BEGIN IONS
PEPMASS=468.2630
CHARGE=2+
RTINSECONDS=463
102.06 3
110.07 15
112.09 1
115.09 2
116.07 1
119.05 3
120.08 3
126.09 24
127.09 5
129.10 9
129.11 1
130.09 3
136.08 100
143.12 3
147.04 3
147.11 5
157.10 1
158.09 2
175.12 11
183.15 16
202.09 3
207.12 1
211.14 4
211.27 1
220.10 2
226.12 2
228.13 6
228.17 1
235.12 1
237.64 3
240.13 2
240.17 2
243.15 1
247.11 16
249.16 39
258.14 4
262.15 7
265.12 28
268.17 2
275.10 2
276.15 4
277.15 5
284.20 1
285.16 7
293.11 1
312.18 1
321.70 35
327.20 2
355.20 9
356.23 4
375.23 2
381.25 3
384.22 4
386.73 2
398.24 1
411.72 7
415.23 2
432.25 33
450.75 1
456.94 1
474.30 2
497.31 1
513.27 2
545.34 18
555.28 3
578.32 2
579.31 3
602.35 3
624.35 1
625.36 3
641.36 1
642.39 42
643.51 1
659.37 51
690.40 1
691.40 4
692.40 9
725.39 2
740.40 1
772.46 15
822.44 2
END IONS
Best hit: YLGK(ac)GVEK - confident, 99%
PTMs: acetylation on K4
Molecular formula: C43H70N10O13
Precursor error: -1.0 ppm
Intensity explained: 46%
Backbone bonds with an ion: 6 of 7
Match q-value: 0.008
Protein match: Enolase 1 (eno1, Q9F2Q3)
Protein positions: 59-66
Species: Streptomyces coelicolor
Measured neutral mass: 934.511 Da
Ion assignments: {"102.06": "immonium E", "126.09": "immonium K(ac)-NH3", "129.10": "y1-H2O", "130.09": "y1-NH3", "136.08": "immonium Y", "143.12": "immonium K(ac)", "147.11": "y1", "157.10": "internal GV", "228.13": "internal GK(ac)", "249.16": "a2", "258.14": "y2-H2O", "276.15": "y2", "277.15": "b2", "285.16": "internal GK(ac)G", "327.20": "internal K(ac)GV", "375.23": "y3", "384.22": "internal GK(ac)GV", "386.73": "y7(2+)", "398.24": "internal LGK(ac)G", "602.35": "y5", "641.36": "y6-H2O", "659.37": "y6", "772.46": "y7"}

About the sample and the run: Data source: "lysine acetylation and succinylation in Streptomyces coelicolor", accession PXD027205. The sample was taken from Streptomyces coelicolor. For digestion, trypsin was used. The instrument was Q Exactive HF-X, and the fragmentation method was HCD.